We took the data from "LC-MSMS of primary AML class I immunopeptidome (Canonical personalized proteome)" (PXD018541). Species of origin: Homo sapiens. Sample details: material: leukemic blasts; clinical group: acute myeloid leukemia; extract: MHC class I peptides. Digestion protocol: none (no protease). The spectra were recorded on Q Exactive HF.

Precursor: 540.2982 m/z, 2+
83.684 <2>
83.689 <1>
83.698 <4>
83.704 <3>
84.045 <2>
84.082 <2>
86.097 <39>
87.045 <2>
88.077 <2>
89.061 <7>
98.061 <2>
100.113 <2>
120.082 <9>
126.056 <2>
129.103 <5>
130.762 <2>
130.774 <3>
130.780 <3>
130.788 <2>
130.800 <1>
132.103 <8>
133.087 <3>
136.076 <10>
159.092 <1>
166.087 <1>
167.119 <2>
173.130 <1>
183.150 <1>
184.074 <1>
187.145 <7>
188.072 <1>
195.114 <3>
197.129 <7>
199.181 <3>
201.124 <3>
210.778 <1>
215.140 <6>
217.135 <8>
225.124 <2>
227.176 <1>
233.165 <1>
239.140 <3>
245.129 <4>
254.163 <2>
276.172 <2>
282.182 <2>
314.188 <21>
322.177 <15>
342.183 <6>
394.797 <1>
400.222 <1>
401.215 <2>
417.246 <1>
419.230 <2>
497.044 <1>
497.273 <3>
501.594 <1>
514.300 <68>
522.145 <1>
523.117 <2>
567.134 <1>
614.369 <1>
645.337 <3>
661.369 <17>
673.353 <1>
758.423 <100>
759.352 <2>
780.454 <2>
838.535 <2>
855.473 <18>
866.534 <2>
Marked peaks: 132.103: y1, 417.246: y3, 514.300: y4, 661.369: y5, 758.423: y6, 855.473: y7, 225.124: b2, 322.177: b3, 419.230: b4, 400.222: y3-NH3, 497.273: y4-NH3, 401.215: b4-H2O, 645.337: b6-H2O, 84.045: a1, 197.129: a2, 167.119: int PP-CO, 195.114: int PP, 217.135: int PF-CO, 245.129: int PF, 254.163: int PR, 342.183: int PPF, 86.097: imm. L/I, 120.082: imm. F
Ranking:
1. (pyro)-QLPPFPREL, high
Share of listed intensity explained: 70%; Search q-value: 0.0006; Precursor neutral mass: 1078.582 Da